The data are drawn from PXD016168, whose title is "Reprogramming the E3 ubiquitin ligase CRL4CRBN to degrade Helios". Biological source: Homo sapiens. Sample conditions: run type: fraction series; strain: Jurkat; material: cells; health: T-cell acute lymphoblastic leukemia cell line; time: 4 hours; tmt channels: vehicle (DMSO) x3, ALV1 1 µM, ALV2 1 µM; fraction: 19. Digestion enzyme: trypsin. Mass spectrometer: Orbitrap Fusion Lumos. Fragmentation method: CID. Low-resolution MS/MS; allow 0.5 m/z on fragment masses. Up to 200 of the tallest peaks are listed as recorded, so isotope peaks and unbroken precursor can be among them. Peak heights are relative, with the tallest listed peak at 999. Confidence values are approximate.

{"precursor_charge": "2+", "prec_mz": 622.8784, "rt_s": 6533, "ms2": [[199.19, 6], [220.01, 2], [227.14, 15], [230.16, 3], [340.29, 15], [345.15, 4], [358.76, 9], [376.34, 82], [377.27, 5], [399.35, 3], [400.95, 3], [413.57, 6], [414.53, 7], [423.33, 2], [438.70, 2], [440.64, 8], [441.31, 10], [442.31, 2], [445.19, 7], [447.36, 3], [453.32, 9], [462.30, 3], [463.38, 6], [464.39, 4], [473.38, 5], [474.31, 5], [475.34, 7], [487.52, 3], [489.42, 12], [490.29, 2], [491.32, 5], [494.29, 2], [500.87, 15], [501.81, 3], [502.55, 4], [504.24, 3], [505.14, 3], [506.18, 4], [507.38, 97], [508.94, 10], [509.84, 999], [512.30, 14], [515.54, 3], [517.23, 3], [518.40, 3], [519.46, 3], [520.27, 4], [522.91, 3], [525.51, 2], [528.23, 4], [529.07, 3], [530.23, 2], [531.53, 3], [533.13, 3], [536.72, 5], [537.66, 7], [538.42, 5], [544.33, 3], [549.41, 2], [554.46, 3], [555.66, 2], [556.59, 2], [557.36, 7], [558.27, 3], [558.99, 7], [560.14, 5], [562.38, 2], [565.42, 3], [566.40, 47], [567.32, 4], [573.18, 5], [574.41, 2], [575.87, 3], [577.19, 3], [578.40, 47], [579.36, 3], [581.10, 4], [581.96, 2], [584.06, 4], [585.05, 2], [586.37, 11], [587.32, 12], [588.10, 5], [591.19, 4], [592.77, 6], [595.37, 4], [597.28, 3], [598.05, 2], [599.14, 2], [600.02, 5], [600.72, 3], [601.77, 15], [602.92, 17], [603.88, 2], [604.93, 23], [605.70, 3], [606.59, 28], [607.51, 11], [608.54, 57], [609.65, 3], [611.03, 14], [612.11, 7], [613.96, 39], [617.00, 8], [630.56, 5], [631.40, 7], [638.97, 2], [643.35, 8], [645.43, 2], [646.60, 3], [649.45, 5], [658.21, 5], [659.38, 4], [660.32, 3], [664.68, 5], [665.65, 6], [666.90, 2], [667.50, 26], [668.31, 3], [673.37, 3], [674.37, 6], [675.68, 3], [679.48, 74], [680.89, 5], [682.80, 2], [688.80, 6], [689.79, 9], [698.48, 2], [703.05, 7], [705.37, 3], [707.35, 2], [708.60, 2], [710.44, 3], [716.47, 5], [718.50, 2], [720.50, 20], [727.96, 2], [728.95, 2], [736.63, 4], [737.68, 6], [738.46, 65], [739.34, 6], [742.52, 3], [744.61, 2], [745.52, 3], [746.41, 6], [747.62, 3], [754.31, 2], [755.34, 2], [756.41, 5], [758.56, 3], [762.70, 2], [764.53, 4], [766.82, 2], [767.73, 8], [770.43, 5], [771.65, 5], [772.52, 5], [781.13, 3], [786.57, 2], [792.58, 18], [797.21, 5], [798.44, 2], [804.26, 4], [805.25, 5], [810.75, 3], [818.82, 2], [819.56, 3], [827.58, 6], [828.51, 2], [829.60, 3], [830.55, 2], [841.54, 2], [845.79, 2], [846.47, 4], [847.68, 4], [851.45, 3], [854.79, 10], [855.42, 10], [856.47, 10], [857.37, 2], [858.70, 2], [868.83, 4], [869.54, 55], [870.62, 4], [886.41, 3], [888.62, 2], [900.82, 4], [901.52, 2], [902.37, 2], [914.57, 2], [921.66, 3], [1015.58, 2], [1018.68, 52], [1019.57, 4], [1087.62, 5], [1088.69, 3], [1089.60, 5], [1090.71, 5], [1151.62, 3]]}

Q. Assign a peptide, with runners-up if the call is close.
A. IIPEITAMK[+229.1629]
Estimated probability: 99%
Also possible: n/a

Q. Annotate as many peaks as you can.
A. 376.34 -> y1, 507.38 -> y2, 578.40 -> y3, 679.48 -> y4, 1018.68 -> y7, 509.84 -> y7^2, 566.40 -> b5, 667.50 -> b6, 738.46 -> b7, 869.54 -> b8, 720.50 -> b7-H2O, 613.96 -> precursor-H2O^2, 377.27 -> y1+i, 567.32 -> b5+i, 579.36 -> y3+i, 668.31 -> b6+i, 739.34 -> b7+i, 870.62 -> b8+i, 1019.57 -> y7+i

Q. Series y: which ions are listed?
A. y1, y2, y3, y4 and y7.

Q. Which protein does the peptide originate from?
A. DNA topoisomerase 2-beta (TOP2B, Q02880), residues 1242 to 1250.

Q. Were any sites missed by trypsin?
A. The peptide contains none.

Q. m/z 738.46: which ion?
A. The peak at m/z 738.46 is the ion b7, which here means the first 7 residues (IIPEITA), charge 1+.